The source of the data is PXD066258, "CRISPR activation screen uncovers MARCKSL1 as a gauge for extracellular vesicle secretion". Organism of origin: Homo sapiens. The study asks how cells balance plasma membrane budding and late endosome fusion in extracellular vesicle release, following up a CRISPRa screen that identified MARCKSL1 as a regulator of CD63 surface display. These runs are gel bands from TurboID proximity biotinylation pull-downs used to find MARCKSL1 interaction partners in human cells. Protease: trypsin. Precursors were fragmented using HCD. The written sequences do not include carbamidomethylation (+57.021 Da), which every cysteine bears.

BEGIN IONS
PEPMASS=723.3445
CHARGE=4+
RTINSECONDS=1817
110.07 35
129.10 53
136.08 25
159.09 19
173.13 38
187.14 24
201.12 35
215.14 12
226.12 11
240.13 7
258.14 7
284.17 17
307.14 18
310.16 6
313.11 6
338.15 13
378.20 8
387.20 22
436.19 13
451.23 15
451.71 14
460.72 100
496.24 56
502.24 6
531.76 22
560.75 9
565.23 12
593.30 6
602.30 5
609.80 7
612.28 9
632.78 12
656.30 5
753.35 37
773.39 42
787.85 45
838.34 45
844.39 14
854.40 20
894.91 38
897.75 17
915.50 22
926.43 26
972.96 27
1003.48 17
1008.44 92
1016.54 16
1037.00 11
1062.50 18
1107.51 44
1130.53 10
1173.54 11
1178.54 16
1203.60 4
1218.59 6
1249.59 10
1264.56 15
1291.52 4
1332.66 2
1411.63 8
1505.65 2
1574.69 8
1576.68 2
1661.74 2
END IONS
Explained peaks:
y2 +HK: 284.17
y6: 656.30
y7 +P: 753.35
y8 +T: 854.40
y10^2 +HE: 560.75
y12 +SG: 1264.56
y12^2: 632.78
y13 +F: 1411.63
y14 +Y: 1574.69
y14^2: 787.85
y15^2 +I: 844.39
y16^2 +T: 894.91
y18^2 +GV: 972.96
y21^2 +SWQ: 1173.54
y25^3: 926.43
b2 +IS: 201.12
b9: 1003.48
b9^2: 502.24
b11 +VT: 1203.60
b11^2: 602.30
y1-H2O: 129.10
b11-H2O^2: 593.30
a2: 173.13
int GVT-H2O: 240.13
int GVT: 258.14
int TIY: 378.20
imm H: 110.07
imm Y: 136.08
imm W: 159.09
Best candidate: ISTDKSWQGVTIYFSGHETPGEGEHK, probability 99%
Modifications: none | Precursor mass error: -2.8 ppm | Intensity explained: 44% | Bonds covered: 15 of 25 | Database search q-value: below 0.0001 | Source protein: 5'-3' exoribonuclease 1 (XRN1, Q8IZH2) | Protein positions: 155-180 | Observed mass: 2889.349 Da | Residues whose order the peaks leave open: T3-K5, S6-Q8, S15-G16, H17-E18, G21-E24, H25-K26